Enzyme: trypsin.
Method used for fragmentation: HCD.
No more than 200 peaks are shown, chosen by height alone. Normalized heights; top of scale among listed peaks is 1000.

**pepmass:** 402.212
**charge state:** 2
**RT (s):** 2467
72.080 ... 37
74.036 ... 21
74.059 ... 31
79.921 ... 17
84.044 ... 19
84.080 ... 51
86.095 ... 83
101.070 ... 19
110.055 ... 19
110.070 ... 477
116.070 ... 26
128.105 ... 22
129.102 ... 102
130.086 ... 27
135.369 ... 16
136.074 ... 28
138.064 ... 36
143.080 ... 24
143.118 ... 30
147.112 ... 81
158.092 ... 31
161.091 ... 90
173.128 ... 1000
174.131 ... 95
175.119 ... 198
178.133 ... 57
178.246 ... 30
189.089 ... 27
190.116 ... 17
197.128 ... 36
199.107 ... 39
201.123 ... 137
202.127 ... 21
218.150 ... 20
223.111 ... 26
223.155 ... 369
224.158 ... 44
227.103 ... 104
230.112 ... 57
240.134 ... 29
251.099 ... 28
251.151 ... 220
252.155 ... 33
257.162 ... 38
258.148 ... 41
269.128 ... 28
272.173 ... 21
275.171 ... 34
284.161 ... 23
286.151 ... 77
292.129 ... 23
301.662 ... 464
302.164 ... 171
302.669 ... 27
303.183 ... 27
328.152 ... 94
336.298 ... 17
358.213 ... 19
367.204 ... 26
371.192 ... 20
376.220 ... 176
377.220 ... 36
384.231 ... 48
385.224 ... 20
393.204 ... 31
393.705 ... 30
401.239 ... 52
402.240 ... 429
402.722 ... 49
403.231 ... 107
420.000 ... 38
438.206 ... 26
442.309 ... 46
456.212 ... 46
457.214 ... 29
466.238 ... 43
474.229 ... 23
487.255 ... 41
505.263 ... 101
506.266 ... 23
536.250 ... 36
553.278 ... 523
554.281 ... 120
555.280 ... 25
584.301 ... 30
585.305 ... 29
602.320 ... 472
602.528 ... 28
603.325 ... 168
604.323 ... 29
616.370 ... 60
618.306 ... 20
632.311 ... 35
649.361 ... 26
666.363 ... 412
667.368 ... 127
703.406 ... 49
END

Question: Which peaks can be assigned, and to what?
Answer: 175.119 = y1, 466.238 = y4, 553.278 = y5, 666.363 = y6, 251.151 = b2, 158.092 = y1-NH3, 536.250 = y5-NH3, 223.155 = a2, 393.204 = p-H2O(2+), 292.129 = int(SGF), 86.095 = imm. L/I, 110.070 = imm. H, 224.158 = a2+i, 252.155 = b2+i, 393.705 = p-H2O(2+)+i, 554.281 = y5+i, 555.280 = y5+2i, 667.368 = y6+i

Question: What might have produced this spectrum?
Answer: HLSSGFR
Conf.: 90%